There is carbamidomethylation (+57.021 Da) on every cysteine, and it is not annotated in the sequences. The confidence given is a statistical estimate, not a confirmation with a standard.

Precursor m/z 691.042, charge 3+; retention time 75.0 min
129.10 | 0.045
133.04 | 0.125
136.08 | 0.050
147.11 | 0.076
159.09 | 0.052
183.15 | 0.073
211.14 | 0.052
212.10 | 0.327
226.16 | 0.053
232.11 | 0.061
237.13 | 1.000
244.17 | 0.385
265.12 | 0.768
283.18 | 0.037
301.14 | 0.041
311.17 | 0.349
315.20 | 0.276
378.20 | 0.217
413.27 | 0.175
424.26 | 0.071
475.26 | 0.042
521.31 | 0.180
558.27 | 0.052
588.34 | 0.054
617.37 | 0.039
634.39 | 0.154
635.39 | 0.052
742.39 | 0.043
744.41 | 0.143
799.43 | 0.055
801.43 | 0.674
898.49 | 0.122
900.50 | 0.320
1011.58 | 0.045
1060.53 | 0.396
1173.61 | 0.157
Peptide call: TYLPLPNVLCVGGSWVAPK, 99%
PTMs: only the fixed ones | Formula: C97H151N23O25S | Theoretical neutral mass: 2070.0972 Da | Intensity explained: 91% | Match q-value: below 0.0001 | Protein's organism: Brucella abortus
Annotation: {"147.11": "y1", "244.17": "y2", "315.20": "y3", "744.41": "y7", "801.43": "y8", "900.50": "y9", "1060.53": "y10", "1173.61": "y11", "742.39": "y14 2+", "265.12": "b2", "378.20": "b3", "475.26": "b4", "588.34": "b5", "799.43": "b7", "1011.58": "b9", "129.10": "y1-H2O", "226.16": "y2-H2O", "237.13": "a2", "183.15": "int. LP-CO", "211.14": "int. LP", "212.10": "int. PN", "311.17": "int. PNV", "424.26": "int. LPNV", "521.31": "int. PLPNV", "634.39": "int. PLPNVL", "133.04": "imm. C(cam)", "136.08": "imm. Y", "159.09": "imm. W"}

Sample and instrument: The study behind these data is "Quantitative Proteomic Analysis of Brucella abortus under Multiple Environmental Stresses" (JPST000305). organism=Brucella abortus. Conditions of this sample: strain: 104-M; material: cells. Proteins were subjected to digestion with trypsin. The instrument was Q Exactive.